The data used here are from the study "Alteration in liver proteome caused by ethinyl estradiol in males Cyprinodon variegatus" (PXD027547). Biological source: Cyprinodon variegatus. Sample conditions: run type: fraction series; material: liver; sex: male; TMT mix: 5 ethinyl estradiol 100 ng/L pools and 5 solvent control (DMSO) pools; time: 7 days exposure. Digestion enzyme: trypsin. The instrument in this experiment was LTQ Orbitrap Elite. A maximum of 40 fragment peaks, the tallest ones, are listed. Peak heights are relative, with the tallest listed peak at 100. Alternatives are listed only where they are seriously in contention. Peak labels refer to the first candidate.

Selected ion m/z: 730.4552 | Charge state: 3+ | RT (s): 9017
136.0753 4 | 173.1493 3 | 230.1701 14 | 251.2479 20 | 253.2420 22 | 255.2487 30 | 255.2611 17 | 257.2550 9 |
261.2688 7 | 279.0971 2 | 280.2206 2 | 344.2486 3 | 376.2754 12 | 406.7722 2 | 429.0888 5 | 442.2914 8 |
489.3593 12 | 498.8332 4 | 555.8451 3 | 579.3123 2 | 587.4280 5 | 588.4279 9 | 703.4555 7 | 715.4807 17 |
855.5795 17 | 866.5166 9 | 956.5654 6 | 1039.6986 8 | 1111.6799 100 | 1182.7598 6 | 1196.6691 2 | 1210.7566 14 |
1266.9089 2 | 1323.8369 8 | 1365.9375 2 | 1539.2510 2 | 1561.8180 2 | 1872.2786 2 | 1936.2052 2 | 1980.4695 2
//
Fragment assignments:
y1 +K(tmt): 376.28
y2 +I: 489.36
y3 +V: 588.43
y4 +D: 703.46
y5 +Y: 866.52
b1 +(tmt)-K(tmt): 587.43
b2 +Q: 715.48
b3++ +P: 406.77
b4++ +A: 442.29
b5++ +L: 498.83
b6 +D: 1111.68
b7 +V: 1210.76
b8 +L: 1323.84
a7: 1182.76
int. YD: 279.10
Imm-Y: 136.08
tag ion: 230.17
First choice: (tmt)-K(tmt)QPALDVLYDVIK(tmt) (99%)
Monoisotopic mass: 2188.3440 Da
Error: -0.1 ppm
Share of listed intensity explained: 57%
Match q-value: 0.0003
Protein match: Eukaryotic translation initiation factor 3 subunit A (EIF3A, A0A3Q2CF84)
Protein positions: 24-36
Observed mass: 2188.344 Da
Order taken from the database: none